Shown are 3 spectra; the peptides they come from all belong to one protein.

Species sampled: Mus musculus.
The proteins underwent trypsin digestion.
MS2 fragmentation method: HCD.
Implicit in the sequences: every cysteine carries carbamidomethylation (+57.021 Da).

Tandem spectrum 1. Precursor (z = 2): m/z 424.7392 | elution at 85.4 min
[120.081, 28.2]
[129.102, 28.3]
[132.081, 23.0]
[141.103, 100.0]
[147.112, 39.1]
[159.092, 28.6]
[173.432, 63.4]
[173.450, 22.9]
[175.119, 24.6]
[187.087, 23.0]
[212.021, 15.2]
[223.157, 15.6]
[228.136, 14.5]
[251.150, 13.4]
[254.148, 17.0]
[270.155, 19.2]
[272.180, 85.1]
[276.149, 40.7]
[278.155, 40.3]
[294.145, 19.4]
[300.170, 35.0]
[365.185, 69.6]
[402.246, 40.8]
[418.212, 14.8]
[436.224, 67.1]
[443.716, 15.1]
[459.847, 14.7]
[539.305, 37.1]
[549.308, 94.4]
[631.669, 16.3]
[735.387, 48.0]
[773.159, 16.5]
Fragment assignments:
y1-H2O: 129.102
y1: 147.112
imm. W: 159.092
a2: 272.180
y2: 278.155
b2: 300.170
y3: 365.185
y4-H2O: 418.212
y4: 436.224
y5: 549.308
y6: 735.387
Ranking:
- LWIASMK: 0.99

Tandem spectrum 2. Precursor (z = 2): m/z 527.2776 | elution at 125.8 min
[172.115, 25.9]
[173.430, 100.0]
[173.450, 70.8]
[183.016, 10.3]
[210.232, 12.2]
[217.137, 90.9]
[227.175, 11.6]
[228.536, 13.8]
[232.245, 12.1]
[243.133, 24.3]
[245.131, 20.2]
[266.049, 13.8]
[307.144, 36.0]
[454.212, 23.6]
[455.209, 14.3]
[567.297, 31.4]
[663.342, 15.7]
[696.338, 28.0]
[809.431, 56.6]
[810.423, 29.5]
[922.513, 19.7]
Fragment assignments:
a2: 217.137
int LL: 227.175
int LE: 243.133
b2: 245.131
y2: 307.144
y3: 454.212
y4: 567.297
y5: 696.338
y6: 809.431
y7: 922.513
Ranking:
- MLLELFCK: 0.99

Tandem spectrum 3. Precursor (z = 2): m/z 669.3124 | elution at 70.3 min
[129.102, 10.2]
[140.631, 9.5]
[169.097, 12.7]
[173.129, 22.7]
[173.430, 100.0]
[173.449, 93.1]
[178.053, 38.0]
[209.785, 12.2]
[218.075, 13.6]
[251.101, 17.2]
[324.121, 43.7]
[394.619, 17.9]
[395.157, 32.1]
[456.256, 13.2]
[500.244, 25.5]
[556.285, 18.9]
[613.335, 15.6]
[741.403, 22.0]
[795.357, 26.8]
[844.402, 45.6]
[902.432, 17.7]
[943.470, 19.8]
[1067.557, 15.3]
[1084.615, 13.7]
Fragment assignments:
y1-H2O: 129.102
b3: 324.121
b4: 395.157
y4: 500.244
y10(2+): 556.285
y5: 613.335
y7: 844.402
y8: 943.470
Ranking:
- [-17.0265]-QDPAVCALHTDK: 0.99

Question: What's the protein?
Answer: Glutathione S-transferase omega-2 (Gsto2, Q8K2Q2).

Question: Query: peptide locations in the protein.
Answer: MLLELFCK (115-122), LWIASMK (202-208), QDPAVCALHTDK (209-220).

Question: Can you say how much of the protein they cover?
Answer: Out of 248 residues, 27; that is 11%.